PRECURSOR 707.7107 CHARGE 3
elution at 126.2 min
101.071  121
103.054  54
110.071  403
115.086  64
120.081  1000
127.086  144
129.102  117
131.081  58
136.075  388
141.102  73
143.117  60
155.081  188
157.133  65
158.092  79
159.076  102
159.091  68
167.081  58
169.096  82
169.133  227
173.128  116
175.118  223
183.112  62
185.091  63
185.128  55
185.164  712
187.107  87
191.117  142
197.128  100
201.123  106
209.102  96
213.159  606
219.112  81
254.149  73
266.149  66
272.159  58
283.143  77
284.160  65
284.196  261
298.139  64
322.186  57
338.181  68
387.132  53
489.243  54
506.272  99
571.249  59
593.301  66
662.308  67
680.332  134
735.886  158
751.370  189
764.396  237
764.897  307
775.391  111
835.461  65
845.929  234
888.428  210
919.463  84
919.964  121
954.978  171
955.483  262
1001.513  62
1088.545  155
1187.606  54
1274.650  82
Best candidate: VLAFYGPVSVSLHASSPSFR
P(correct): 0.99
Elemental formula: C99H149N25O27
Calculated mass: 2120.1055 Da
Bonds covered: 16 of 19
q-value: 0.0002
Measured neutral mass: 2120.110 Da
Order not shown by the fragments: V1-L2, P7-V8, P17-S18
Interpreted peaks: {"110.071": "imm. H", "120.081": "imm. F", "127.086": "internal-GP-CO", "131.081": "internal-AS-CO", "136.075": "imm. Y", "155.081": "internal-GP", "157.133": "internal-LA-CO", "158.092": "y1-NH3", "159.076": "internal-AS", "167.081": "internal-SP-H2O", "169.096": "internal-VS-H2O", "169.133": "internal-PV-CO", "173.128": "internal-SL-CO", "175.118": "y1", "183.112": "internal-SL-H2O", "185.091": "internal-SP", "185.128": "internal-LA", "185.164": "a2", "187.107": "internal-VS", "191.117": "internal-AF-CO", "197.128": "internal-PV", "201.123": "internal-SL", "209.102": "internal-HA", "213.159": "b2", "219.112": "internal-AF", "254.149": "internal-GPV", "266.149": "internal-PVS-H2O", "284.160": "internal-PVS", "284.196": "b3", "322.186": "y2", "338.181": "internal-SLH", "489.243": "y4-NH3", "506.272": "y4", "593.301": "y5", "680.332": "y6", "735.886": "y14^2", "751.370": "y7", "764.396": "y15^2", "764.897": "y15^2+i", "845.929": "y16^2", "888.428": "y8", "919.463": "y17^2", "919.964": "y17^2+i", "954.978": "y18^2", "955.483": "y18^2+i", "1001.513": "y9", "1088.545": "y10", "1187.606": "y11", "1274.650": "y12"}

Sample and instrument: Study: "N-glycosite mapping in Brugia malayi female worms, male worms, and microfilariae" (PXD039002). Taxonomy: Brugia malayi. The protein sample was treated with trypsin for digestion. Setup: Q Exactive, HCD.